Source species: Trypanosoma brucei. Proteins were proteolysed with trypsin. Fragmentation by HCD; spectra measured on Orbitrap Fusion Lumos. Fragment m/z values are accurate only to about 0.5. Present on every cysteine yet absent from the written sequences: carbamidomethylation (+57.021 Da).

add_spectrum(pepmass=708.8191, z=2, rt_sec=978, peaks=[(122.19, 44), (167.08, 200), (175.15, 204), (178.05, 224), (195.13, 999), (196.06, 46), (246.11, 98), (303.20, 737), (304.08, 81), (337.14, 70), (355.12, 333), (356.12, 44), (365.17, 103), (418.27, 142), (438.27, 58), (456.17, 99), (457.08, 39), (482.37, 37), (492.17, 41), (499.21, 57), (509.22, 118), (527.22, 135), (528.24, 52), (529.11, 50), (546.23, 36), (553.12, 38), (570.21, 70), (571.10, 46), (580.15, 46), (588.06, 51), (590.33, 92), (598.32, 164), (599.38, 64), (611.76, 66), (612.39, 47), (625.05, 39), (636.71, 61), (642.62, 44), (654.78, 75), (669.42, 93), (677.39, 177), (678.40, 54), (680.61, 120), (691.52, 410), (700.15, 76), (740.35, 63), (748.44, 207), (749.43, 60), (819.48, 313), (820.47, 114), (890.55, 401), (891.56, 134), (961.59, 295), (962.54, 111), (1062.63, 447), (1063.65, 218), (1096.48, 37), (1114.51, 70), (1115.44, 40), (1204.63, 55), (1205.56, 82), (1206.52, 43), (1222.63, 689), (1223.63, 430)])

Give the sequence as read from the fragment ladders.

The precursor ion at m/z 708.8191 carries charge 2+, so its neutral mass is 1415.624 Da.

Stepping through the y ions from the C-terminus, beginning from water plus a proton (19.018):
y1 175.15: +156.13 = R
y2 303.20: +128.05 = K/Q
y3 418.27: +115.07 = D
y5 590.33: +172.06 = a gap that could be A + T, or D + G
y6 677.39: +87.06 = S
y7 748.44: +71.05 = A
y8 819.48: +71.04 = A
y9 890.55: +71.07 = A
y10 961.59: +71.04 = A
y11 1062.63: +101.04 = T
y12 1222.63: +160.00 = C(+57.02)
Delta mass, final y ion to intact peptide (MH+): 194.00 = a gap that could be G + H, or P + P

b series, read from the N-terminus, beginning at a proton (1.007):
b2 195.13: +194.12 = a gap that could be G + H, or P + P
b3 355.12: +159.99 = C(+57.02)
b4 456.17: +101.05 = T
b5 527.22: +71.05 = A
b6 598.32: +71.10 = A
b7 669.42: +71.10 = A
b8 740.35: +70.93 = A
b? 1114.51: +374.16 = a stretch of undetermined residues
Last b -> MH+ - H2O (whole peptide): 284.11 = a gap that could be F + H, or H + M(+15.99), or K/Q + R

From these steps alone: [194.12]CTAAAAS[172.06]D(K/Q)R.

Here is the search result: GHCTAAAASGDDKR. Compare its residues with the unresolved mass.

GH accounts for the 194.12 gap (calc. 194.080).
GD accounts for the 172.06 gap (calc. 172.048).
Calculated mass 1415.621 Da; observed 1415.624 Da.

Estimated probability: 0.99
Assignments:
195.13  b(2)
303.20  y(2)
1222.63  y(12)
1062.63  y(11)
1223.63  y(12) isotope
890.55  y(9)
355.12  b(3)
819.48  y(8)
961.59  y(10)
1063.65  y(11) isotope
748.44  y(7)
175.15  y(1)
167.08  a(2)
677.39  y(6)
598.32  b(6)
418.27  y(3)
527.22  b(5)
891.56  y(9) isotope
680.61  y(13)++
509.22  b(5)-H2O
820.47  y(8) isotope
962.54  y(10) isotope
456.17  b(4)
669.42  b(7)
590.33  y(5)
1205.56  y(12)-NH3
337.14  b(3)-H2O
1114.51  b(12)
611.76  y(12)++
599.38  b(6) isotope
740.35  b(8)
749.43  y(7) isotope
438.27  b(4)-H2O
499.21  a(5)
1204.63  y(12)-H2O
678.40  y(6) isotope
528.24  b(5) isotope
356.12  b(3) isotope
1206.52  y(12)-NH3 isotope
1115.44  b(12) isotope
457.08  b(4) isotope
1096.48  b(12)-H2O